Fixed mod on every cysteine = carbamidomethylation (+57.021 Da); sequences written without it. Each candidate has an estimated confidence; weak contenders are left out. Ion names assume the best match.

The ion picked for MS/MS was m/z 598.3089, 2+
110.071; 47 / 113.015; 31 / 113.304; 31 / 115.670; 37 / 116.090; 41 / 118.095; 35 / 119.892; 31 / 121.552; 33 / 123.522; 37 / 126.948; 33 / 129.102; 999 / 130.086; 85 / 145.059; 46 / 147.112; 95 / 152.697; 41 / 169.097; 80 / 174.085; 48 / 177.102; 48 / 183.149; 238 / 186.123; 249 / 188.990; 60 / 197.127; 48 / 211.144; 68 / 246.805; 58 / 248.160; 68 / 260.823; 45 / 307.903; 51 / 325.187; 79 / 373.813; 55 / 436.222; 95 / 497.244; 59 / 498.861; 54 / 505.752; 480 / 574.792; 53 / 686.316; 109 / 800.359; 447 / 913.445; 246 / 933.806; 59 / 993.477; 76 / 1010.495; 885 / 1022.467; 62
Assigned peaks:
147.112 → y1 +K
248.160 → y2 +T
436.222 → y4 +GM
686.316 → y6 +SY
800.359 → y7 +N
913.445 → y8 +L
1010.495 → y9 +P
505.752 → y9^2+
186.123 → b2 +GK
129.102 → y1-H2O
130.086 → y1-NH3
993.477 → y9-NH3
169.097 → b2-NH3
183.149 → int(PL-CO)
211.144 → int(PL)
325.187 → int(PLN)
Putative IDs:
#1 GKPLNSYGMTK, 99%
Modified residues: none | Calculated monoisotopic mass: 1194.6067 Da | Intensity explained: 79% | Cleavages seen: 7 of 10 | Protein: DNA topoisomerase (ATP-hydrolyzing) (Fjoh_2473, A5FH12) | Position in protein: 442-452 | Residues the ladder does not order: G1-K2, S6-Y7, G8-M9

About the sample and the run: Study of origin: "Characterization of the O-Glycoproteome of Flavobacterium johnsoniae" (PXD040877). The sample was sourced from Flavobacterium johnsoniae UW101. Experimental condition: strain: UW101; extract: SDS-PAGE gel bands, trypsin digest. The protease here was trypsin. Run on Orbitrap Fusion Lumos.